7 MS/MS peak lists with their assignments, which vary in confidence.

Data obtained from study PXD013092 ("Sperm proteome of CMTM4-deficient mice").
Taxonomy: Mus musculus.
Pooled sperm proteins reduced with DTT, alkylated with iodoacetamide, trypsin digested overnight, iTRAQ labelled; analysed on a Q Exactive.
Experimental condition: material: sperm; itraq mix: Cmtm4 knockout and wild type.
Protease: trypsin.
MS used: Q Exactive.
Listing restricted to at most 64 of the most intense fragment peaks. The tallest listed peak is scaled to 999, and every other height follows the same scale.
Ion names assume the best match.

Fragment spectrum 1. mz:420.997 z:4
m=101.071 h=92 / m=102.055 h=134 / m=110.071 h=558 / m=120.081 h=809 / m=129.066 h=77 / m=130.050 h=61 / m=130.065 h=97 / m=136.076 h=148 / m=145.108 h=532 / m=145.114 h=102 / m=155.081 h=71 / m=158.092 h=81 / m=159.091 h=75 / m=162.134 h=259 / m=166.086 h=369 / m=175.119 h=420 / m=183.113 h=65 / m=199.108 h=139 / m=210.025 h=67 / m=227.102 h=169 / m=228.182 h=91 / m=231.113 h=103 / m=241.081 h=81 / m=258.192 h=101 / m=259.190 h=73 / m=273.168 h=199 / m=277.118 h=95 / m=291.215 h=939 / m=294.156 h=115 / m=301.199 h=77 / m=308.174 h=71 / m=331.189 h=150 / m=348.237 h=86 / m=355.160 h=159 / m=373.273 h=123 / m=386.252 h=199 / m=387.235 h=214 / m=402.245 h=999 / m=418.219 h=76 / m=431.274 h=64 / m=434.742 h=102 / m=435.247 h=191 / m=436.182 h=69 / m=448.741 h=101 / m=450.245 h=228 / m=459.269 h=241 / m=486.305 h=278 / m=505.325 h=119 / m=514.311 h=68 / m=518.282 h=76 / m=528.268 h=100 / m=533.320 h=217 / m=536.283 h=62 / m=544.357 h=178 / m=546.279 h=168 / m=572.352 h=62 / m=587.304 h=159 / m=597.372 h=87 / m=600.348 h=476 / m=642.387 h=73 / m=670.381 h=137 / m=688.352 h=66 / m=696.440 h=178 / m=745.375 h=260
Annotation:
291.215,y1 +K[iTRAQ4plex]
348.237,y2 +G
431.274,y3 +T[Dehydrated]
544.357,y4 +I
273.168,b1 +[iTRAQ4plex]-Q
386.252,b2 +L
533.320,b3 +F
670.381,b4 +H
448.741,b6 2+ +PE
505.325,a3
642.387,a4
355.160,int PEQ
101.071,Imm-Q
102.055,Imm-E
110.071,Imm-H
120.081,Imm-F
145.108,cleaved tag
Rank 1: [iTRAQ4plex]-QLFHPEQLIT[Dehydrated]GK[iTRAQ4plex], probability 0.90
Molecular formula: C73[13C]6H125N19[15N]2O19 | Stretches of unproven order: P5-E6, Q7-L8

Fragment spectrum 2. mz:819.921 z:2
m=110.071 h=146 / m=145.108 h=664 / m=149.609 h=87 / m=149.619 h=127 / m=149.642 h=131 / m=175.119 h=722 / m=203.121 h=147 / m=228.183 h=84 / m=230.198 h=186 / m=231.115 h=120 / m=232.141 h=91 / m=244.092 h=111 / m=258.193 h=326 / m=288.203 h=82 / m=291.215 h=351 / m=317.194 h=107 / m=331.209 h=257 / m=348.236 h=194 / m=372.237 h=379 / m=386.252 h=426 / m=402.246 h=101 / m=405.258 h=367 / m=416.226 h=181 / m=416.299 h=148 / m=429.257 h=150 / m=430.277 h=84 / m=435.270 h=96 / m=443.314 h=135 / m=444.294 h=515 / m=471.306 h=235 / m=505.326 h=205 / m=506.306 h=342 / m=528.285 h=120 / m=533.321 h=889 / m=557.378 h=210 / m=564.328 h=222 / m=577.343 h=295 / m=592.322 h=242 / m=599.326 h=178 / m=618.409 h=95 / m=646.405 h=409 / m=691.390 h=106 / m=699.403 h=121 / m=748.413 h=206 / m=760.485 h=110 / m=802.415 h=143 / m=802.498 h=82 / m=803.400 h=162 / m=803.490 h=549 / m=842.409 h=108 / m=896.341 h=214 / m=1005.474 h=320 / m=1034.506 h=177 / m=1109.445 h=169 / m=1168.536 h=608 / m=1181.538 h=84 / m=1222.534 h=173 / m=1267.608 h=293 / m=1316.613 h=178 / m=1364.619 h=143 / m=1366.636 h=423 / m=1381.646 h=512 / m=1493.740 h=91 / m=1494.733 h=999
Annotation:
291.215,y1 +K[iTRAQ4plex]
348.236,y2 +G
405.258,y3 +G
506.306,y4 +T
577.343,y5 +A
842.409,y7 +NE[Cation:Na]
1005.474,y8 +Y
1168.536,y9 +Y
1267.608,y10 +V
1381.646,y11 +N
258.193,b1 +[iTRAQ4plex]-I
372.237,b2 +N
471.306,b3 +V
331.209,y2-NH3
1364.619,y11-NH3
230.198,a1
443.314,a3
145.108,cleaved tag
Rank 1: [iTRAQ4plex]-INVYYNEATGGK[iTRAQ4plex] plus a sodium ion in place of a proton (+21.982 Da), site not determined, probability 0.90

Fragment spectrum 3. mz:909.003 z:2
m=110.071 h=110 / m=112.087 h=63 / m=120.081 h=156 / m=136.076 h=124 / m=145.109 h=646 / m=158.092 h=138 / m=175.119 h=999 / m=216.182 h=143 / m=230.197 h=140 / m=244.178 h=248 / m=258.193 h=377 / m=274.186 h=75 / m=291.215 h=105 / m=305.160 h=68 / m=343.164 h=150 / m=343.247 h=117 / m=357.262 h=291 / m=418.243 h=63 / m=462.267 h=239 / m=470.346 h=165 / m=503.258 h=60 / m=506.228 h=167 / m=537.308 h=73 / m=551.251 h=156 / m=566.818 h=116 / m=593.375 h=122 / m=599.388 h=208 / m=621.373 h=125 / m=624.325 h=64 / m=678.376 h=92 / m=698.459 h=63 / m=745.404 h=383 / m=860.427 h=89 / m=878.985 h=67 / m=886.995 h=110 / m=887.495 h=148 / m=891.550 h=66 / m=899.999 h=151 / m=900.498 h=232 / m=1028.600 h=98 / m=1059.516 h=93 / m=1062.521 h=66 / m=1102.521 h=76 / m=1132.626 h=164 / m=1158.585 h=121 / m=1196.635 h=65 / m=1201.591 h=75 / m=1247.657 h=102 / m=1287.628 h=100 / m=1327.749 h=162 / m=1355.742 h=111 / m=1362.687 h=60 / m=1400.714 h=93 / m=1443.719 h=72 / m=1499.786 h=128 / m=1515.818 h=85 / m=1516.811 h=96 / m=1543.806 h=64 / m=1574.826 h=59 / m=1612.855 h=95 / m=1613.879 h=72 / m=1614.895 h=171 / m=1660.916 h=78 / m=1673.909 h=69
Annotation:
175.119,y1 +R
274.186,y2 +V
462.267,y4 +ST
1196.635,y11
258.193,b1 +[iTRAQ4plex]-L
357.262,b2 +V
470.346,b3 +L
621.373,b4 +E[Cation:Na]
1355.742,b11
678.376,b11 2+
1543.806,b13 +ST
158.092,y1-NH3
1443.719,y13-NH3
230.197,a1
593.375,a4
1327.749,a11
1515.818,a13
899.999,precursor-H2O 2+
900.498,precursor-NH3 2+
110.071,Imm-H
112.087,Imm-R-NH3
145.109,cleaved tag
1516.811,a13 M+1
Rank 1: [iTRAQ4plex]-LVLEVAQHLGESTVR with a sodium ion in place of a proton (+21.982 Da); the site is not settled, probability 0.90

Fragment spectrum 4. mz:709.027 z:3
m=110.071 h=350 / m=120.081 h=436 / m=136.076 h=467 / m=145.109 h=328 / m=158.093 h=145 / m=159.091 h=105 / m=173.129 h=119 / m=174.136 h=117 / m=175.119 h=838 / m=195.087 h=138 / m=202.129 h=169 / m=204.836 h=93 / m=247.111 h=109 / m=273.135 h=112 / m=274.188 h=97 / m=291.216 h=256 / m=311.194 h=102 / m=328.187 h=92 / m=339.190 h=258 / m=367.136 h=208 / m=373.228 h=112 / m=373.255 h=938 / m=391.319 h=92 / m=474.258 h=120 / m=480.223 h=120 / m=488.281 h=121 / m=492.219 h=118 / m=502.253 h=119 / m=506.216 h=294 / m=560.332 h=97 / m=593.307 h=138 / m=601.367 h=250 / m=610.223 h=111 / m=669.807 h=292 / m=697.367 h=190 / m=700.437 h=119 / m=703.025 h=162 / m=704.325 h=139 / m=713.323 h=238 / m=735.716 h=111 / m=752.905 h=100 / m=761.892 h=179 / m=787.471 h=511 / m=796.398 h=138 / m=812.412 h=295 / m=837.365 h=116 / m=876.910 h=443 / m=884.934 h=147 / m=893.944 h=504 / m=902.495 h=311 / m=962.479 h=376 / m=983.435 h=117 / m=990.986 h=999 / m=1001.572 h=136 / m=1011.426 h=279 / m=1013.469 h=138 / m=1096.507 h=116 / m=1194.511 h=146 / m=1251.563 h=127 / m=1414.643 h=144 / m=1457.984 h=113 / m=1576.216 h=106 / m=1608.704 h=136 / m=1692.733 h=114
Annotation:
175.119,y1 +R
274.188,y2 +V
373.255,y3 +V
488.281,y4 +D
601.367,y5 +L
700.437,y6 +V
787.471,y7 +S
902.495,y8 +D
1001.572,y9 +V
697.367,y13 2+
761.892,y14 2+ +E
812.412,y15 2+ +T
893.944,y16 2+ +Y
962.479,y17 2+ +H
202.129,b1 +[iTRAQ4plex]-G
339.190,b2 +H
502.253,b3 +Y
1011.426,b8
506.216,b8 2+
669.807,b11 2+ +LVD
713.323,b12 2+ +S
876.910,b15 2+ +VLD
158.093,y1-NH3
884.934,y16-H2O 2+
704.325,b12-H2O 2+
174.136,a1
311.194,a2
474.258,a3
983.435,a8
703.025,precursor-H2O 3+
328.187,int LVD
110.071,Imm-H
136.076,Imm-Y
145.109,cleaved tag
Rank 1: [iTRAQ4plex]-GHYTEGAELVDSVLDVVR, carrying a sodium ion in place of a proton (+21.982 Da) at an undetermined site, probability 0.90

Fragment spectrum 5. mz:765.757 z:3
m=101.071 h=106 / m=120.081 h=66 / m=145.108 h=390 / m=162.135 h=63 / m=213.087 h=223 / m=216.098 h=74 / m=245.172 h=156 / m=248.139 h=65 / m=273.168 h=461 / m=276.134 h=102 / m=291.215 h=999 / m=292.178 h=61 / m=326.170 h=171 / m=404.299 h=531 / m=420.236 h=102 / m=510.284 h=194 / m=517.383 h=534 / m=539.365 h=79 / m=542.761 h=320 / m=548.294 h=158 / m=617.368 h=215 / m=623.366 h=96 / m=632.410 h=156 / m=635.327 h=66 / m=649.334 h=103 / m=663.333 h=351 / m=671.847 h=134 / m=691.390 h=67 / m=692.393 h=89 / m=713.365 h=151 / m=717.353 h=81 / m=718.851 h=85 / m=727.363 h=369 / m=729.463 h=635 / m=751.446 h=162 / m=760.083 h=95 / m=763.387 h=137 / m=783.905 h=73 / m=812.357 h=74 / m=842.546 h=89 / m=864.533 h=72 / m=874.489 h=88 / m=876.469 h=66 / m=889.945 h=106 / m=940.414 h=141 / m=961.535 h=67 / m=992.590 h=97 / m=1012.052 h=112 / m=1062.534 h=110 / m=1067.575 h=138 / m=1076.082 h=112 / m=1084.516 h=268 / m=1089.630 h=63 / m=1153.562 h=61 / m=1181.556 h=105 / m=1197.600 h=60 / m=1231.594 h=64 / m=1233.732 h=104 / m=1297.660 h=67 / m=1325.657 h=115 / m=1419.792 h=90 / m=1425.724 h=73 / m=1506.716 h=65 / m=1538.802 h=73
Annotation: no assignments
Rank 1: no reliable match

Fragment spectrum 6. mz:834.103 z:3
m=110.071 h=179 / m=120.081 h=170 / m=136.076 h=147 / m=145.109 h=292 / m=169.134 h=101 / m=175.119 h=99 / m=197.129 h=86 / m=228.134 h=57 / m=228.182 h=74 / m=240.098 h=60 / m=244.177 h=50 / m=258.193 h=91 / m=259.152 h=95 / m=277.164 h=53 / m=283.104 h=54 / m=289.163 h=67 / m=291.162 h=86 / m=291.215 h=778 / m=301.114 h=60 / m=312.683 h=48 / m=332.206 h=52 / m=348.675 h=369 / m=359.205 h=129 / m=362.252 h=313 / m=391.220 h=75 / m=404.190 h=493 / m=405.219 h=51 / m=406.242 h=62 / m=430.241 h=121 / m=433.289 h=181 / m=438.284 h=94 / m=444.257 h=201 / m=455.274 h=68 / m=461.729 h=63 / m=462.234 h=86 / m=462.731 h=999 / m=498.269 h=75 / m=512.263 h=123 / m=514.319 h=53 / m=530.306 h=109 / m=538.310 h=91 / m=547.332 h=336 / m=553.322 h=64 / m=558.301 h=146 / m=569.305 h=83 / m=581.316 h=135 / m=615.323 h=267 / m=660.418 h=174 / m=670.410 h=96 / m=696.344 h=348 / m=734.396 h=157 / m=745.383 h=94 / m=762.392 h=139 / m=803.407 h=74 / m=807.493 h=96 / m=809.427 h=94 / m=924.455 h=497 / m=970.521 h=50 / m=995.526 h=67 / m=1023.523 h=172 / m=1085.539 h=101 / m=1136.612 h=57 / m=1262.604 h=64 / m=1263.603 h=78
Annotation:
291.215,y1 +K[iTRAQ4plex]
362.252,y2 +A
433.289,y3 +A
547.332,y4 +N
660.418,y5 +I
258.193,b1 +[iTRAQ4plex]-L
444.257,b3 +GE
581.316,b4 +H
291.162,b4 2+
696.344,b5 +N[Deamidated]
348.675,b5 2+
809.427,b6 +I
405.219,b6 2+
924.455,b7 +D
462.731,b7 2+
1023.523,b8 +V
512.263,b8 2+
1136.612,b9 +L
530.306,y4-NH3
553.322,a4
995.526,a8
228.134,int IN
283.104,int EGN-H2O
301.114,int EGN
110.071,Imm-H
120.081,Imm-F
145.109,cleaved tag
Rank 1: [iTRAQ4plex]-LGEHN[Deamidated]IDVLEGNEQFINAAK[iTRAQ4plex], probability 0.99
Molecular formula: C104[13C]6H174N28[15N]2O36 | Stretches of unproven order: G2-E3, E10-F15

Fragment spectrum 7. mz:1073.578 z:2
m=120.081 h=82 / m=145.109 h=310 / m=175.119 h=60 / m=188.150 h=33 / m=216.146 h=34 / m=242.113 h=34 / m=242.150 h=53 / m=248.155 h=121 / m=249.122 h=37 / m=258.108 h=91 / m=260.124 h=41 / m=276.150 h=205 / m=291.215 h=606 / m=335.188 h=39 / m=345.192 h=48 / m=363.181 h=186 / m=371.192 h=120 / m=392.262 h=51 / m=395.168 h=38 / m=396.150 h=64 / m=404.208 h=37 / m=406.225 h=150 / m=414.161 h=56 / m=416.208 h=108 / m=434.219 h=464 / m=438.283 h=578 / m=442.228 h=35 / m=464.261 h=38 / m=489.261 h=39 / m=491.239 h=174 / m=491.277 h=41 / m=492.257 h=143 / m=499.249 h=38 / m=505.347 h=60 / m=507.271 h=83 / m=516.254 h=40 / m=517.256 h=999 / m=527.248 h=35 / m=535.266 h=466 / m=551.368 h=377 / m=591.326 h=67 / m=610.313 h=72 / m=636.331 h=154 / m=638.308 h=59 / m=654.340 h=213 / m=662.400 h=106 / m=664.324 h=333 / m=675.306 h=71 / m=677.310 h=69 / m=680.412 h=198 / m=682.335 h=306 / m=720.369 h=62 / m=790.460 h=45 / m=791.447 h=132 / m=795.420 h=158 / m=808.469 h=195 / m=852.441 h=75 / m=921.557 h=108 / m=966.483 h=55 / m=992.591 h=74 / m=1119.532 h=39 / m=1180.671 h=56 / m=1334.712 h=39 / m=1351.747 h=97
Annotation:
291.215,y1 +K[iTRAQ4plex]
438.283,y2 +F
551.368,y3 +L
680.412,y4 +E
808.469,y5 +Q
921.557,y6 +I
992.591,y7 +A
1180.671,y9 +ST
276.150,b1 +[iTRAQ4plex]-M
363.181,b2 +S
434.219,b3 +A
535.266,b4 +T
682.335,b5 +F
795.420,b6 +I
852.441,b7 +G
966.483,b8 +N
662.400,y4-H2O
790.460,y5-H2O
791.447,y5-NH3
1334.712,y11-NH3
416.208,b3-H2O
517.256,b4-H2O
664.324,b5-H2O
248.155,a1
335.188,a2
406.225,a3
507.271,a4
654.340,a5
242.113,int SAT-H2O
242.150,int IQ
249.122,int TF
258.108,int QE
260.124,int SAT
371.192,int IQE
442.228,int AIQE
120.081,Imm-F
145.109,cleaved tag
Rank 1: [iTRAQ4plex]-MSATFIGNSTAIQELFK[iTRAQ4plex], probability 0.85; alternatively [iTRAQ4plex]-MASTFIGNSTAIQELFK[iTRAQ4plex], probability 0.05
More than one peptide fits the precursor and some of the fragments.
Molecular formula: C91[13C]6H156N22[15N]2O28S | Stretches of unproven order: S9-T10